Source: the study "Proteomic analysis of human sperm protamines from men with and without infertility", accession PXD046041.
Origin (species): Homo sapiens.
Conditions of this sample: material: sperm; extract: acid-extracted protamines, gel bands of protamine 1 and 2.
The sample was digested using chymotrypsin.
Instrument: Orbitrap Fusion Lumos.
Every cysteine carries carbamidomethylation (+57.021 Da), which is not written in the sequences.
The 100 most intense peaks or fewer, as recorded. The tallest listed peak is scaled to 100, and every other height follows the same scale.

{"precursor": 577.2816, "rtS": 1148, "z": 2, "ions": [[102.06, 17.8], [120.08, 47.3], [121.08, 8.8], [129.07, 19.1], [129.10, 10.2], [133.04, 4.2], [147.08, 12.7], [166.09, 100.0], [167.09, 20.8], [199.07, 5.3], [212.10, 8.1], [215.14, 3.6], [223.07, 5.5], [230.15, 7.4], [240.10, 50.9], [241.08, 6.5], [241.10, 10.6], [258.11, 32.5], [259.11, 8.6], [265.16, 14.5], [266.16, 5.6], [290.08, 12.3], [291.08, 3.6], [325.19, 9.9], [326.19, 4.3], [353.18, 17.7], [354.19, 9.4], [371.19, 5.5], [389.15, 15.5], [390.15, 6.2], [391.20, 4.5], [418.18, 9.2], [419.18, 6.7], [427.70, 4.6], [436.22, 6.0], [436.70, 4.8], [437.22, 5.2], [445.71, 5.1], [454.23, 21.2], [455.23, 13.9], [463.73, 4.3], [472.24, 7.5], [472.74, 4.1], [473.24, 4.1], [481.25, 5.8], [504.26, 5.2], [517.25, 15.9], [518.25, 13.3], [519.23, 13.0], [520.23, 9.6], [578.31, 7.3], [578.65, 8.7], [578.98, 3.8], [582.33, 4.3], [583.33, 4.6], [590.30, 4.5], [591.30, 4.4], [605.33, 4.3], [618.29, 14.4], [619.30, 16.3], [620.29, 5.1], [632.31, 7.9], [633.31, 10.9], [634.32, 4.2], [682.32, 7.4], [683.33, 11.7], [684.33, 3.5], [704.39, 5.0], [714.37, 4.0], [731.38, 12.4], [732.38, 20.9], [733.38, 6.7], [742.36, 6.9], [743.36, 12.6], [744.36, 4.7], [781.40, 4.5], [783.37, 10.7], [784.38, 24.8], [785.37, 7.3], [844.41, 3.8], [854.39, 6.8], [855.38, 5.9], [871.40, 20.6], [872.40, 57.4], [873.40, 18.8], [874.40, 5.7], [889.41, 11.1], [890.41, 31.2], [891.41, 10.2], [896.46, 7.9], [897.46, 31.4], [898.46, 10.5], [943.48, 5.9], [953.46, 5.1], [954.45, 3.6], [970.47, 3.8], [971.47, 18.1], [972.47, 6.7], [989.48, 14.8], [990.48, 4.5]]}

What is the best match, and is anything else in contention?
1) EQLTKCEVF - near certain, 99%

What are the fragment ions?
y1 166.09, b2-H2O 240.10, Imm-F 120.08, b2 258.11, b4-H2O 454.23, y1 13C 167.09, b7-H2O 871.40, a1 102.06, b3-H2O 353.18, internal-KCEV 517.25, internal-CEV 389.15, y2 265.16, internal-TKCE 519.23, b7 889.41, y6 783.37, b2-H2O 13C 241.10, b3-H2O 13C 354.19, internal-KCE 418.18, Imm-F 13C 121.08, b2 13C 259.11, y7 896.46, b4 472.24, y5 682.32, b6-H2O 742.36, b2-NH3 241.08, internal-CEV 13C 390.15, y2 13C 266.16, b3 371.19, b5-H2O 582.33, Imm-C(cam) 133.04, b8-H2O 970.47

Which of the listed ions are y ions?
y1, y2, y5, y6 and y7.

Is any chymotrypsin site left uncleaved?
Count: 1. Location: after L3.

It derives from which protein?
Alpha-lactalbumin (LALBA, P00711, Bos taurus), residues 20 to 28.